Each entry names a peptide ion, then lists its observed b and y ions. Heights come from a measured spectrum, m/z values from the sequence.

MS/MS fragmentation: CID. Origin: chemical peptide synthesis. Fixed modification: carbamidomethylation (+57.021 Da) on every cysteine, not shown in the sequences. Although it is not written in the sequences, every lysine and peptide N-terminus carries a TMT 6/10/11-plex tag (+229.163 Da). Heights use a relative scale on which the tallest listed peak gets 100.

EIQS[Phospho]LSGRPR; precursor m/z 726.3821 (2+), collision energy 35
272.172 <66> [y2]
343.209 <3> [y6^2+]
359.213 <85> [b1]
426.708 <2> [y7^2+]
428.273 <5> [y3]
472.297 <61> [b2]
485.294 <44> [y4]
490.737 <3> [y8^2+]
547.279 <8> [y9^2+]
572.326 <51> [y5]
590.800 <34> [b8^2+]
600.355 <80> [b3]
639.326 <28> [b9^2+]
685.410 <100> [y6]
767.354 <3> [b4]
852.409 <31> [y7]
880.438 <5> [b5]
967.470 <6> [b6]
980.467 <21> [y8]
1024.491 <6> [b7]
1093.551 <30> [y9]
1180.593 <67> [b8]
1277.645 <7> [b9]

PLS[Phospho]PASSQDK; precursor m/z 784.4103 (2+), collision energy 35
376.276 <46> [y1]
397.216 <1> [y5^2+]
440.307 <8> [b2]
491.303 <10> [y2]
607.305 <2> [b3]
619.361 <4> [y3]
621.302 <2> [y9^2+]
704.358 <5> [b4]
706.393 <18> [y4]
775.395 <42> [b5]
793.425 <6> [y5]
862.427 <2> [b6]
864.462 <2> [y6]
949.459 <2> [b7]
961.515 <100> [y7]
1077.518 <5> [b8]
1128.514 <4> [y8]
1192.545 <21> [b9]
1241.598 <2> [y9]

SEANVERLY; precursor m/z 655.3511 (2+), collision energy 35
295.165 <3> [y2]
317.202 <7> [b1]
446.245 <23> [b2]
451.266 <32> [y3]
508.272 <100> [b7^2+]
517.282 <21> [b3]
564.814 <25> [b8^2+]
580.309 <5> [y4]
631.325 <33> [b4]
679.377 <5> [y5]
730.393 <39> [b5]
793.420 <7> [y6]
859.436 <47> [b6]
864.457 <34> [y7]
993.500 <12> [y8]